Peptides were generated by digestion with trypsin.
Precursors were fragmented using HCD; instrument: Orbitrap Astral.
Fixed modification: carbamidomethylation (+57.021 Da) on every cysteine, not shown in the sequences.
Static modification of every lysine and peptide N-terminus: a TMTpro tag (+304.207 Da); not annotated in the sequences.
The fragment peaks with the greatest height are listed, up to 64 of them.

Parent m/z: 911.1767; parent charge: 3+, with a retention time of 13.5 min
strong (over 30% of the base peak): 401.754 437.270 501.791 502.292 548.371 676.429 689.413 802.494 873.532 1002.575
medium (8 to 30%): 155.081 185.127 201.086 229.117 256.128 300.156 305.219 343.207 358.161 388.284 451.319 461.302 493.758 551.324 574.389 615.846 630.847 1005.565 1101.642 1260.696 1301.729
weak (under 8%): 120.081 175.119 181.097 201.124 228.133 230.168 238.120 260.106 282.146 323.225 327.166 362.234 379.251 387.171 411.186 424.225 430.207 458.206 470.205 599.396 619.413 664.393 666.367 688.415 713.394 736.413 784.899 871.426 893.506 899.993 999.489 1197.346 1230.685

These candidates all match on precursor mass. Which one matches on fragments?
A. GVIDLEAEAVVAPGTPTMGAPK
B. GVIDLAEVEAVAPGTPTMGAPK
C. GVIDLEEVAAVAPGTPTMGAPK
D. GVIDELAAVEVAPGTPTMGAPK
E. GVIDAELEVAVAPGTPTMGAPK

Answer: B
Count of matched b and y ions: 15 for A, 18 for B, 15 for C, 14 for D and 15 for E.

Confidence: 99%
Matched peaks: 451.32 = y1 | 548.37 = y2 | 619.41 = y3 | 676.43 = y4 | 1005.57 = y7 | 1260.70 = y10 | 630.85 = y10++ | 666.37 = y11++ | 362.23 = b1 | 461.30 = b2 | 574.39 = b3 | 689.41 = b4 | 802.49 = b5 | 873.53 = b6 | 1002.58 = b7 | 1101.64 = b8 | 1230.69 = b9 | 1301.73 = b10 | 155.08 = internal PG | 185.13 = internal LA | 201.09 = internal AE | 201.12 = internal ID-CO | 229.12 = internal ID | 238.12 = internal PGT-H2O | 256.13 = internal PGT | 260.11 = internal MGA | 300.16 = internal DLA | 327.17 = internal APGT | 358.16 = internal EVE | 387.17 = internal PTMG | 458.21 = internal PTMGA